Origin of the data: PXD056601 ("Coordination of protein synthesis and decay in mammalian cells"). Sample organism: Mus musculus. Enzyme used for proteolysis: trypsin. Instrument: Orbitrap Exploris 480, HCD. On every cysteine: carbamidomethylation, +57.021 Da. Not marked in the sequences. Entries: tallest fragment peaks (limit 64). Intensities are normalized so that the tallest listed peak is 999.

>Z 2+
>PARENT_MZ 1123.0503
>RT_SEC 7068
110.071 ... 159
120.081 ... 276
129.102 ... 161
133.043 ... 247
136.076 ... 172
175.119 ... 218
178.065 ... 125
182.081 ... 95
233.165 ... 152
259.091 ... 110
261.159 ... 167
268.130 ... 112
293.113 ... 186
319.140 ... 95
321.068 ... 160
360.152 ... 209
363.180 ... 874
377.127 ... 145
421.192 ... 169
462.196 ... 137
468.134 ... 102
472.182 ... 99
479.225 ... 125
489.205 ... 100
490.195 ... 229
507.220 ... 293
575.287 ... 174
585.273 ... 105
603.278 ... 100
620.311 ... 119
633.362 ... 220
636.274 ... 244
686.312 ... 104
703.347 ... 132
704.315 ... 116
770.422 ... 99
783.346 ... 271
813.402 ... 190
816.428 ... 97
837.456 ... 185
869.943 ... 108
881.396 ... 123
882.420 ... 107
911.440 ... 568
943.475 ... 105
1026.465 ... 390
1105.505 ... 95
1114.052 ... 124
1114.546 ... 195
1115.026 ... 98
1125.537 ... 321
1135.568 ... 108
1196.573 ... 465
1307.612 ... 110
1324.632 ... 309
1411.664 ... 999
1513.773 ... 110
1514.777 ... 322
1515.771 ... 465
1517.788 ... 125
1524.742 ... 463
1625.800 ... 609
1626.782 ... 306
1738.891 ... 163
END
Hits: {"STGNFLTLSQAVDKFSADGMR": "99%"}
Modifications: none
Elemental formula: C96H153N27O33S
Monoisotopic mass: 2244.0845 Da
Mass error: +0.7 ppm
Backbone bonds with an ion: 14 of 20
Species: Mus musculus
Fragment matches:
m/z 120.081: imm F
m/z 175.119: y1
m/z 233.165: int. FL-CO
m/z 261.159: int. FL
m/z 319.140: int. GNF
m/z 360.152: b4
m/z 363.180: y3
m/z 479.225: a5
m/z 489.205: b5-H2O
m/z 490.195: b5-NH3
m/z 507.220: b5
m/z 603.278: b6-NH3
m/z 636.274: y6
m/z 703.347: b7-H2O
m/z 783.346: y7
m/z 813.402: y15++
m/z 816.428: b8-H2O
m/z 869.943: y16++
m/z 911.440: y8
m/z 943.475: y17++
m/z 1026.465: y9
m/z 1114.052: parent-H2O++
m/z 1114.546: parent-NH3++
m/z 1125.537: y10
m/z 1196.573: y11
m/z 1307.612: y12-NH3
m/z 1324.632: y12
m/z 1411.664: y13
m/z 1524.742: y14
m/z 1625.800: y15
m/z 1738.891: y16